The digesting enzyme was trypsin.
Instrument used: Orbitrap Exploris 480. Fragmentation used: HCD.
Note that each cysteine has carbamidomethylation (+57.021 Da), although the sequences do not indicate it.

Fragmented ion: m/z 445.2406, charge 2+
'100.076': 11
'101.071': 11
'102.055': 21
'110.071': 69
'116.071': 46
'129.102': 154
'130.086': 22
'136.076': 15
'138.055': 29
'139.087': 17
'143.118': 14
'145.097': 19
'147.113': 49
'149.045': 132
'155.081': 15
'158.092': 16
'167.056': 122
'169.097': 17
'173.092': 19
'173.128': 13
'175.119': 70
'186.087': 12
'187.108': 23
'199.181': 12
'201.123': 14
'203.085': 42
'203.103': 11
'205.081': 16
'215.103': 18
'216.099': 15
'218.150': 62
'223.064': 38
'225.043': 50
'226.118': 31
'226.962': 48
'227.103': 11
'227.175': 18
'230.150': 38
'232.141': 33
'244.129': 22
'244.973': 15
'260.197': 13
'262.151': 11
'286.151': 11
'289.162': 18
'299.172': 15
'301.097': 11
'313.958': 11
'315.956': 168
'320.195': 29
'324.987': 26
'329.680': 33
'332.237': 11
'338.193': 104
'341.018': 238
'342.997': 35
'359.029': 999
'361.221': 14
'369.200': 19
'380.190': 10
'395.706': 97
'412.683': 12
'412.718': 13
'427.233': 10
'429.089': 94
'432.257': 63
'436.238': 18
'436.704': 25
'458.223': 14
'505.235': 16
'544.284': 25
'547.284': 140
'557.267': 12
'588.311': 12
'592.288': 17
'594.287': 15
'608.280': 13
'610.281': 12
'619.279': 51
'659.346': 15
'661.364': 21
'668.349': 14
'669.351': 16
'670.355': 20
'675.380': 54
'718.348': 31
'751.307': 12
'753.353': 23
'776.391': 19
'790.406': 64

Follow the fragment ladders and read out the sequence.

Charge 2+ and m/z 445.2406 put the neutral mass of the precursor at 888.467 Da.

The y-ion series, read from the C-terminus, with a start of 19.018 (water plus a proton):
y1 175.119: +156.101 = R
y2 262.151: +87.032 = S
y3 361.221: +99.070 = V
y4 432.257: +71.036 = A
y5 547.284: +115.027 = D
y6 675.380: +128.096 = K
y7 790.406: +115.026 = D
How far from the last y ion to MH+? 99.07 = V

From the N-terminus, the b series, with one proton (1.007) as its origin:
b2 215.103: +214.096 = perhaps D + V (order unknown)
b4 458.223: +243.120 = perhaps D + K, or G + W, or R + S (order unknown)

Record: peptide VDKDAVSR, matched; mass 888.466 Da, calculated.

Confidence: 99%
Assignments: 175.119 y1 | 262.151 y2 | 361.221 y3 | 432.257 y4 | 547.284 y5 | 675.380 y6 | 338.193 y6++ | 790.406 y7 | 395.706 y7++ | 215.103 b2 | 458.223 b4 | 158.092 y1-NH3 | 329.680 y6-NH3++ | 187.108 a2 | 436.238 prec-H2O++